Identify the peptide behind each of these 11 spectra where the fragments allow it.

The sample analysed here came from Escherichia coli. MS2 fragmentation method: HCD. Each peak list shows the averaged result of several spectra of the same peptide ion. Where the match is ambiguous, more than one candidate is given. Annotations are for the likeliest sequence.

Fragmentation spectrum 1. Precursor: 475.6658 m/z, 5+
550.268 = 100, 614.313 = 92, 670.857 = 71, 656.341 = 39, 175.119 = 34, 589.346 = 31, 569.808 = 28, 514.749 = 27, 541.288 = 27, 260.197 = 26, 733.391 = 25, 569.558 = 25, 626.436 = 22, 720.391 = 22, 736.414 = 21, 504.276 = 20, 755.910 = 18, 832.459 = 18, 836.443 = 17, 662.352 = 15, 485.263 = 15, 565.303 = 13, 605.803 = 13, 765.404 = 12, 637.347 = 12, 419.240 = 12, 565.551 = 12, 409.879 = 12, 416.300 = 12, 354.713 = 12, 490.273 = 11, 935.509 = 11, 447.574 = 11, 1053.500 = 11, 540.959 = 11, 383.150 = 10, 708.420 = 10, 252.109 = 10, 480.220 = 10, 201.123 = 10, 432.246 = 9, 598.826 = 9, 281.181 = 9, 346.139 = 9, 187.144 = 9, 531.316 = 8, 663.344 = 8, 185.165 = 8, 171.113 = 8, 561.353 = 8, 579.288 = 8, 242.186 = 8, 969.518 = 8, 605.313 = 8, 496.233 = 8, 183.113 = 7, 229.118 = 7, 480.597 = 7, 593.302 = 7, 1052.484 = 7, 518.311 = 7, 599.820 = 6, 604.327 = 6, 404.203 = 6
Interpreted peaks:
ion	m/z
y1	175.12
y3	416.30
y5	626.44
Proposed peptides:
#1 N(+0.98)HMLVGGVRPHLYC(+57.02)LPILKR (low, 60%)

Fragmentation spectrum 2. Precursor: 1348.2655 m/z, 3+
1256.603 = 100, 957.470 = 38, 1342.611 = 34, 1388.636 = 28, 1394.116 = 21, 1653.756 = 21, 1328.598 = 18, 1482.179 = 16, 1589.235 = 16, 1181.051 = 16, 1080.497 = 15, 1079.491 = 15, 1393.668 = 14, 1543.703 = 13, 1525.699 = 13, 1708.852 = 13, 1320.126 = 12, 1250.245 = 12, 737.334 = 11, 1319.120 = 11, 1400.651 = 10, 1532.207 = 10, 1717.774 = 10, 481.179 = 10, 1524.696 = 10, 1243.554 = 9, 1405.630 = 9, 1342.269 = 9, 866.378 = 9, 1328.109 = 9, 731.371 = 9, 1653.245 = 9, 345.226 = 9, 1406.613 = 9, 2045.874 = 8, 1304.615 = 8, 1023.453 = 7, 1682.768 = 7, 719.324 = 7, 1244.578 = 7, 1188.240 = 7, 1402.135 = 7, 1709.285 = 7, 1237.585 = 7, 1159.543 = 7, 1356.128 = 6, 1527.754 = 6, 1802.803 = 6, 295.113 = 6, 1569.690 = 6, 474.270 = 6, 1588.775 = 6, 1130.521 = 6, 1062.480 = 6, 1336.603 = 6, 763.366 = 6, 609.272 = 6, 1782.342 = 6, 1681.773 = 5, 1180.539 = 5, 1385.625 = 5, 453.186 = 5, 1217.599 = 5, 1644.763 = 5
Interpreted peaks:
ion	m/z
y3	345.23
y4	474.27
y7	731.37
y9	957.47
y11	1159.54
y12	1256.60
y14	1524.70
y16	1802.80
y18	2045.87
y18²⁺	1023.45
y20²⁺	1130.52
y21²⁺	1181.05
y22²⁺	1237.59
y23²⁺	1319.12
y24²⁺	1400.65
y25²⁺	1482.18
y27²⁺	1589.24
y28²⁺	1653.76
y29²⁺	1717.77
y32³⁺	1250.25
y33³⁺	1304.62
b2	295.11
b4	481.18
b5	609.27
b6	737.33
b7	866.38
b9	1080.50
b10	1243.55
b11	1406.61
b12	1569.69
b13	1682.77
b21²⁺	1328.60
b22²⁺	1394.12
b25²⁺	1543.70
y28-H2O²⁺	1644.76
y29-NH3²⁺	1709.29
b6-H2O	719.32
b9-H2O	1062.48
b22-NH3²⁺	1385.63
a4	453.19
p-H2O³⁺	1342.27
p-NH3³⁺	1342.61
y14 iso1	1525.70
Proposed peptides:
#1 MYGEKQEN(+0.98)VYYYITTLNEN(+0.98)YHMPAMPEGAEEGIR (medium, 80%)
#2 MYGEKQEN(+0.98)VYYYITTLN(+0.98)ENYHMPAMPEGAEEGIR (very low, 15%)

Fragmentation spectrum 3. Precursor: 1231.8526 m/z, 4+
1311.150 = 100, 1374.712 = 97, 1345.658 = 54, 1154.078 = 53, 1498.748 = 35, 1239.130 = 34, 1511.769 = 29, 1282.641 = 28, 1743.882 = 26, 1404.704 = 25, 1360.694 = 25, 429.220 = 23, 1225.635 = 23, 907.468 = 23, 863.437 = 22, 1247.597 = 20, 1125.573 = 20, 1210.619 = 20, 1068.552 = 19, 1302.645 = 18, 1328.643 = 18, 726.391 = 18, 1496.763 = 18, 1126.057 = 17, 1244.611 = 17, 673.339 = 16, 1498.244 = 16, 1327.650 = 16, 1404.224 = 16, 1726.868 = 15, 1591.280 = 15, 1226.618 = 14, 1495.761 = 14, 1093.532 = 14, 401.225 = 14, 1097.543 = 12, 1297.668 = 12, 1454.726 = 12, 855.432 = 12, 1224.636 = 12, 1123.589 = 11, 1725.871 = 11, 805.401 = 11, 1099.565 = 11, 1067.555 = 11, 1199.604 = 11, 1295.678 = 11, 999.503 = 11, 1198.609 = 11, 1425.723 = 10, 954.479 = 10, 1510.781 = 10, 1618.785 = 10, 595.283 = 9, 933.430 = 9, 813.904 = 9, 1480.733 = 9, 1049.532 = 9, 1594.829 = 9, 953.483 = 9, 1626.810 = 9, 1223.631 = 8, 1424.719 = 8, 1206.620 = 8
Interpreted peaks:
ion	m/z
y5	595.28
y8	907.47
y10	1093.53
y11	1206.62
y13	1374.71
y14	1511.77
y19²⁺	1068.55
y20²⁺	1125.57
y21²⁺	1154.08
y22²⁺	1210.62
y23²⁺	1239.13
y24²⁺	1282.64
y25²⁺	1311.15
y26²⁺	1360.69
y27²⁺	1404.22
y28²⁺	1454.73
y29²⁺	1498.24
y30²⁺	1591.28
b4	429.22
b7	726.39
b8	855.43
b10	1097.54
b11	1244.61
b12	1345.66
b16	1743.88
y25-NH3²⁺	1302.65
b11-H2O	1226.62
b12-H2O	1327.65
b12-NH3	1328.64
b13-H2O	1424.72
b15-H2O	1626.81
b16-H2O	1725.87
b16-NH3	1726.87
a4	401.23
y20²⁺ iso1	1126.06
y27²⁺ iso1	1404.70
b13-H2O iso1	1425.72
y29²⁺ iso1	1498.75
Proposed peptides:
#1 MSPLPTVENQFTPTTVWSTSVGSGIGNFYSNLHPALADNVVYAADR (high, 99%)

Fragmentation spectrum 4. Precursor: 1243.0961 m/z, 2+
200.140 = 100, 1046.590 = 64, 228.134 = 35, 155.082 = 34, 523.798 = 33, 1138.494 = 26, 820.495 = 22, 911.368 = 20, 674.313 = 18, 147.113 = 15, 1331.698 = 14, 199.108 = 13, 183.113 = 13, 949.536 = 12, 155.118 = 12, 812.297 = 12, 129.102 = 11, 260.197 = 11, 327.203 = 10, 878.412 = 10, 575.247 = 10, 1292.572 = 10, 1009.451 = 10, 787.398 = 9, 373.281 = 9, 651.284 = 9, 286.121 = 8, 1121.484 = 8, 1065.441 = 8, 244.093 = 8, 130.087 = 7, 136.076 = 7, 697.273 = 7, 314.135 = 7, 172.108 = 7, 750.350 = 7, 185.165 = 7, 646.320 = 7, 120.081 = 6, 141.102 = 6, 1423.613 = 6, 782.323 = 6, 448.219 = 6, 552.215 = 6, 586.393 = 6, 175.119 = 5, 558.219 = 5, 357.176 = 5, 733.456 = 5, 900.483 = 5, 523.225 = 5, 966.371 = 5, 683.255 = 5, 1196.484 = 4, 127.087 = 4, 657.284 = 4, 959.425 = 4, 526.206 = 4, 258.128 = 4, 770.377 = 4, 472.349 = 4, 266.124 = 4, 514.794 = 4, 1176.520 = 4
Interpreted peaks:
ion	m/z
y1	147.11
y2	260.20
y3	373.28
y4	472.35
y5	586.39
y6	733.46
y7	820.50
y8	949.54
y9	1046.59
b2	228.13
b3	327.20
b7	750.35
b8	878.41
b9	1009.45
b10	1138.49
b12	1292.57
y1-H2O	129.10
y1-NH3	130.09
a2	200.14
internal PG-CO	127.09
internal PG	155.08
internal HQ	266.12
internal PES	314.14
internal SFNV	448.22
internal HQME	526.21
internal PESFN	575.25
internal PESFNV	674.31
imm(F)	120.08
Proposed peptides:
#1 NIVDGNHQMEPGM(+15.99)PESFNVLLK (fairly high, 90%)
#2 NIVDGNHQM(+15.99)EPGMPESFNVLLK (very low, 5%)

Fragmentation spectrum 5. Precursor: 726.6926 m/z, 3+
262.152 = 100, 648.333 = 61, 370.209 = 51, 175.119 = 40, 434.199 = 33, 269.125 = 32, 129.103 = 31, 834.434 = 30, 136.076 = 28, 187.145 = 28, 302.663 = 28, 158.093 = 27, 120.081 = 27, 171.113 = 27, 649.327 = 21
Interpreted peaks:
ion	m/z
y1	175.12
y2	262.15
y4	434.20
y6	648.33
y8	834.43
b3-H2O	269.13
a2	158.09
internal LG	171.11
y6 iso1	649.33
Proposed peptides:
#1 NATLNTTIQADNSSVTLGDSR (fairly high, 90%)

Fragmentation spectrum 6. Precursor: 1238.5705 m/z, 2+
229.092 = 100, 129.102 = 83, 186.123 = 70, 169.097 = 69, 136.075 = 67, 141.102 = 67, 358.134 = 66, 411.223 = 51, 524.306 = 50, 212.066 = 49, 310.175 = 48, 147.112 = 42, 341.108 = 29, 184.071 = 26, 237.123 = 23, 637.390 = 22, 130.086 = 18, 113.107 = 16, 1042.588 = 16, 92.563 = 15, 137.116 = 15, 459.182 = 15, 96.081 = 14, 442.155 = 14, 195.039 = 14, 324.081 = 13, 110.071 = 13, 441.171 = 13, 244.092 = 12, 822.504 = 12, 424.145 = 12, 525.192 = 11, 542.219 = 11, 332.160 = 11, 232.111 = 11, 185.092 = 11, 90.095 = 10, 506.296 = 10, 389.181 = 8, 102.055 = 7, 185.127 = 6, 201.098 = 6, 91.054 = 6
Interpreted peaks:
ion	m/z
y1	147.11
y2	310.18
y3	411.22
y4	524.31
y5	637.39
b2	229.09
b3	358.13
b4	459.18
y1-H2O	129.10
y1-NH3	130.09
y4-H2O	506.30
b2-NH3	212.07
b3-NH3	341.11
b4-H2O	441.17
b4-NH3	442.16
b5-H2O	542.22
a2	201.10
internal NE	244.09
imm(E)	102.06
imm(Y)	136.08
Proposed peptides:
#1 NNETTSC(+57.02)KYDYDGYKILTYK (fairly high, 90%)

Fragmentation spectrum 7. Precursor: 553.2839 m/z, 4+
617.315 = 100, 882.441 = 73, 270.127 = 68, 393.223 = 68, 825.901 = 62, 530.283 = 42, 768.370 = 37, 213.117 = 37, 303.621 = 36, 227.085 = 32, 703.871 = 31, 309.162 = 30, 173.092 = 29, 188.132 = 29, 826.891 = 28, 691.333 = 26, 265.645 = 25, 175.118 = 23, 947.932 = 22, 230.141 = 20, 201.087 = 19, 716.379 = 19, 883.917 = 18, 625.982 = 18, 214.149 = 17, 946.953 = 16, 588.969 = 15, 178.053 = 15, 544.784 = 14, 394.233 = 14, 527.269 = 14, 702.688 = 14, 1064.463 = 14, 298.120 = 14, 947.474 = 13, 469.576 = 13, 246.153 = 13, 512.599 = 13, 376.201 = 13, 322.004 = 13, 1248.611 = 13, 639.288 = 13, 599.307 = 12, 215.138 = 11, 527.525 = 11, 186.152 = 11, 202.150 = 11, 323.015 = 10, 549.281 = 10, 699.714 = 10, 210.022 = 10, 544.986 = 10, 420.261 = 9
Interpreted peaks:
ion	m/z
y1	175.12
y2	246.15
y3	393.22
y4	530.28
y4²⁺	265.65
y5	617.32
y5²⁺	309.16
y6	716.38
y11²⁺	703.87
y11³⁺	469.58
y12²⁺	768.37
y12³⁺	512.60
y13²⁺	825.90
y14²⁺	882.44
y15²⁺	946.95
b11²⁺	691.33
y3-NH3	376.20
y5-H2O	599.31
b2-NH3	230.14
internal AE-CO	173.09
internal AE	201.09
y3 iso1	394.23
Proposed peptides:
#1 NK(+4.03)AELDEYREELVSHFAR (high, 99%)

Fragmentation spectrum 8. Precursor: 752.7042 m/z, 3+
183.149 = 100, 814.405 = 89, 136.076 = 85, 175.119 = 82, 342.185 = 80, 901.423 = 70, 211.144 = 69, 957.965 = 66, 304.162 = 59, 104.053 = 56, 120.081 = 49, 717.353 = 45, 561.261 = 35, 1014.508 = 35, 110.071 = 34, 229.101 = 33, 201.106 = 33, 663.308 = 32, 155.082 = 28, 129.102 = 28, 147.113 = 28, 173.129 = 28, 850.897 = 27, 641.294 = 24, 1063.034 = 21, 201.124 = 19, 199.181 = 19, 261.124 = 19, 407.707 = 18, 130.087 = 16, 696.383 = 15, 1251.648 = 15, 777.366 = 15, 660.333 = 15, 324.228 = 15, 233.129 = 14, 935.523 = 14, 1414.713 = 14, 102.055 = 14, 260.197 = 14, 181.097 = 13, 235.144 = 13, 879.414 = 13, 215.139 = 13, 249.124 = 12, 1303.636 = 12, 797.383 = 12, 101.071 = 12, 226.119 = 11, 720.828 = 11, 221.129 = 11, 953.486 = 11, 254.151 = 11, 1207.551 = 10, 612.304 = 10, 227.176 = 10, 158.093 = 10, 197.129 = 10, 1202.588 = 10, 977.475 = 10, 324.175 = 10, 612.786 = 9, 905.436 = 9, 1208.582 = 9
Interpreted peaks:
ion	m/z
y1	175.12
y2	304.16
y5	561.26
y6	660.33
y7	717.35
y8	814.41
y8²⁺	407.71
y9	977.48
y12	1202.59
y13	1303.64
y14²⁺	720.83
y15²⁺	777.37
y16²⁺	850.90
y17²⁺	901.42
y18²⁺	957.97
y19²⁺	1014.51
y20²⁺	1063.03
b2	229.10
b3	342.19
b8	953.49
y1-NH3	158.09
y8-NH3	797.38
b3-H2O	324.18
a2	201.11
internal PG	155.08
internal PI-CO	183.15
internal IT-H2O	197.13
internal II-CO	199.18
internal PI	211.14
internal IT	215.14
internal TF-CO	221.13
internal PGA	226.12
internal II	227.18
internal YP-CO	233.13
internal TF	249.12
internal PGV	254.15
internal YP	261.12
internal PII	324.23
imm(E)	102.06
imm(M)	104.05
imm(F)	120.08
imm(Y)	136.08
Proposed peptides:
#1 MPIITFIDTPGAYPGVGAEER and a sodium ion in place of a proton (+21.982 Da), position not fixed by the fragments (high, 99%)

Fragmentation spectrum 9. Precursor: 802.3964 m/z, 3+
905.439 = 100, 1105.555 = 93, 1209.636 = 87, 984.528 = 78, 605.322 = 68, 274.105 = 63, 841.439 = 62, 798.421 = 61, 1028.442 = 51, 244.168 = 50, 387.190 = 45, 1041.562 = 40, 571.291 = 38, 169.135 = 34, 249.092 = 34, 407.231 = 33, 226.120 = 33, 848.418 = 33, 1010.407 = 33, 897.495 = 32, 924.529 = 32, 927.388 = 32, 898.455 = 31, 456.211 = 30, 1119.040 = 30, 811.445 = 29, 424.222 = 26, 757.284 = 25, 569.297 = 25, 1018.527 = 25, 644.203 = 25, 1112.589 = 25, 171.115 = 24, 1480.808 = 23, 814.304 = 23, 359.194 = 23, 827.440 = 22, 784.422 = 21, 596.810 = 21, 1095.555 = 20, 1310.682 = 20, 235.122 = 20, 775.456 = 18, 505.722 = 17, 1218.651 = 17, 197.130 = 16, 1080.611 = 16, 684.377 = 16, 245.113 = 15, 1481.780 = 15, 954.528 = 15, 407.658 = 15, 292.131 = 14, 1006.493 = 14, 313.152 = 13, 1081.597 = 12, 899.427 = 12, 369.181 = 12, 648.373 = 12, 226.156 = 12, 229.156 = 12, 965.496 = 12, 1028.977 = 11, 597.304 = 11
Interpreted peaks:
ion	m/z
y2	244.17
y3	407.23
y5	648.37
y6	811.45
y7	924.53
y9	1080.61
y15²⁺	965.50
b2	249.09
y2-H2O	226.16
y9 iso1	1081.60
Proposed peptides:
#1 M(+15.99)TNLPHWWQN(+0.98)GVIYQIYPK (fairly high, 85%)

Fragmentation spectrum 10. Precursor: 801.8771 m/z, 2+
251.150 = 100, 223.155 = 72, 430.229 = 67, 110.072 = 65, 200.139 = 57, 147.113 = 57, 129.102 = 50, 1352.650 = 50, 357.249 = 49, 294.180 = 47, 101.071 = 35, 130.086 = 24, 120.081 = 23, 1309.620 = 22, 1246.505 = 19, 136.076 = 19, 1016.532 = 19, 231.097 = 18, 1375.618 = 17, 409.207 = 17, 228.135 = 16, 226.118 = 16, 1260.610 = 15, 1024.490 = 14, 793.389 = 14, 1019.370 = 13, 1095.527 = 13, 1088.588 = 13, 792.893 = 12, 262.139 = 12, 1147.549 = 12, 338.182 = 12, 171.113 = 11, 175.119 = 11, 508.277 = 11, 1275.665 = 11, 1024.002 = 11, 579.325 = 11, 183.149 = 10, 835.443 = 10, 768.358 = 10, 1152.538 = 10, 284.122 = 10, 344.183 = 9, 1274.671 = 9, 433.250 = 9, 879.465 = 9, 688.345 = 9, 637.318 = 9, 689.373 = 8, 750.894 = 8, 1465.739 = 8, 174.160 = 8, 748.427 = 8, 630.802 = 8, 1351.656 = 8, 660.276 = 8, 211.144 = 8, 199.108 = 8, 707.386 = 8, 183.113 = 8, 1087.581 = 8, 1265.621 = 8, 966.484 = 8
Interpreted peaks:
ion	m/z
y1	147.11
y3	357.25
y6	748.43
y7	879.47
y8	1016.53
y10	1260.61
y10²⁺	630.80
y11	1375.62
b2	228.14
b10	1246.51
y1-H2O	129.10
y1-NH3	130.09
a2	200.14
imm(H)	110.07
imm(Y)	136.08
Proposed peptides:
#1 NIDN(+0.98)EHMYLDPIK (high, 99%)

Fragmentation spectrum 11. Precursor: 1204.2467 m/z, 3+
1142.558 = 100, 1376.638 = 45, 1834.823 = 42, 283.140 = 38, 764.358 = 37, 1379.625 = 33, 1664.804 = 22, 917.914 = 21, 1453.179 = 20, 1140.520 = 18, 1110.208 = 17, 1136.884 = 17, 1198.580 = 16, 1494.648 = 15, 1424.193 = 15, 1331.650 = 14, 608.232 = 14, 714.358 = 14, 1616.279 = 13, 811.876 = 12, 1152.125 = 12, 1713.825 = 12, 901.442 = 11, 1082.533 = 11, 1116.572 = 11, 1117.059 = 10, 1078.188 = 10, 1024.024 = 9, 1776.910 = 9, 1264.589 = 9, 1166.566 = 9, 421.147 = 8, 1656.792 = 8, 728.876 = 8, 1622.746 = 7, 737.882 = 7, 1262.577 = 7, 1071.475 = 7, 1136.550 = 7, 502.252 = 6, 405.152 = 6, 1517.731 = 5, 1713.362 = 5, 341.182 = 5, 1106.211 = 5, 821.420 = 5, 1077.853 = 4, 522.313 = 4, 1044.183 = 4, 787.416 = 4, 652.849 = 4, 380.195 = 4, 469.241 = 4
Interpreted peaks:
ion	m/z
y7	764.36
y12	1264.59
y13	1379.63
y14	1494.65
y15	1622.75
y15²⁺	811.88
y17	1834.82
y17²⁺	917.91
y27²⁺	1453.18
y30²⁺	1616.28
y31²⁺	1664.80
y31³⁺	1110.21
y32³⁺	1142.56
b3	283.14
b4	380.20
b17	1776.91
b21²⁺	1116.57
b27²⁺	1424.19
p-NH3³⁺	1198.58
internal PDK	341.18
b21²⁺ iso1	1117.06
Proposed peptides:
#1 NAPPPTKPVETQTQSTVPDKN(+0.98)DRATGDGPSQVNY (fairly high, 90%)